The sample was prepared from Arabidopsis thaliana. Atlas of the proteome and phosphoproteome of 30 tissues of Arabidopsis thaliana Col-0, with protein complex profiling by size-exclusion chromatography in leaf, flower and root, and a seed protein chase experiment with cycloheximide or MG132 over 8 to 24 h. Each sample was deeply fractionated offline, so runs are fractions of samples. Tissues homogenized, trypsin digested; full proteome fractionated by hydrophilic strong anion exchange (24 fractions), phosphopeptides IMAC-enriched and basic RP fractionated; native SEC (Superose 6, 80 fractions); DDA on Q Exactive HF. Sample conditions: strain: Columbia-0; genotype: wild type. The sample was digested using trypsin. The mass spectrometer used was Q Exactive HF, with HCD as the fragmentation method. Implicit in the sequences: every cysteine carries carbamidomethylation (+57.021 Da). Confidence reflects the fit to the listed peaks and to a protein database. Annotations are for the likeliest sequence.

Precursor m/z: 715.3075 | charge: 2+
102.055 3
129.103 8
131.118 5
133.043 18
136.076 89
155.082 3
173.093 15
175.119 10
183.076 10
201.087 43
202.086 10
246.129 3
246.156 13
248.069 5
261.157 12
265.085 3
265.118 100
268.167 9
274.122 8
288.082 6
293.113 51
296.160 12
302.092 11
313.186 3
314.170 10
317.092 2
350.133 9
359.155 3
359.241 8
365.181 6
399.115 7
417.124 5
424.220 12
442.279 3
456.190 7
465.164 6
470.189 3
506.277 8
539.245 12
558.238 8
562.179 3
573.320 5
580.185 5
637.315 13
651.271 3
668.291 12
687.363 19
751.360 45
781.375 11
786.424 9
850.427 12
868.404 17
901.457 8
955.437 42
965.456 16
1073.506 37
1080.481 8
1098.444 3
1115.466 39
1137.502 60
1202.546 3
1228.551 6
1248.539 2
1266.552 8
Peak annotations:
mz,ion
102.055,immonium E
136.076,immonium Y
175.119,y(1)+
246.156,y(2)+
265.118,a(2)+
288.082,GDD internal
293.113,b(2)+
350.133,b(3)+
359.241,y(3)+
417.124,EGDD internal
442.279,y(4)-CH4SO+
465.164,b(4)+
506.277,y(4)+
562.179,b(5)-H2O+
573.320,y(5)-CH4SO+
580.185,b(5)+
637.315,y(5)+
687.363,y(6)-CH4SO+
751.360,y(6)+
850.427,y(7)+
901.457,y(8)-CH4SO+
965.456,y(8)+
1073.506,y(10)-CH4SO+
1080.481,y(9)+
1137.502,y(10)+
1202.546,y(11)-CH4SO+
1248.539,y(11)-H2O+
1266.552,y(11)+
What it could be:
1) YEGDDVNMM[+15.9949]LAR: probable
PTMs: oxidation on M9
Chemical formula: C58H92N16O22S2
Calculated monoisotopic mass: 1428.6014 Da
Precursor error: -0.6 ppm
Cleavages seen: 11 of 11
Precursor neutral mass: 1428.600 Da
Likely co-fragmented peptide: EAICSSLEDYNK (2+), giving b(2)+ 201.087, y(2)+ 261.157, b(3)+ 314.170, y(3)+ 424.220, y(4)+ 539.245, y(5)+ 668.291, y(6)+ 781.375, y(7)+ 868.404, y(8)+ 955.437, y(9)+ 1115.466, y(10)+ 1228.551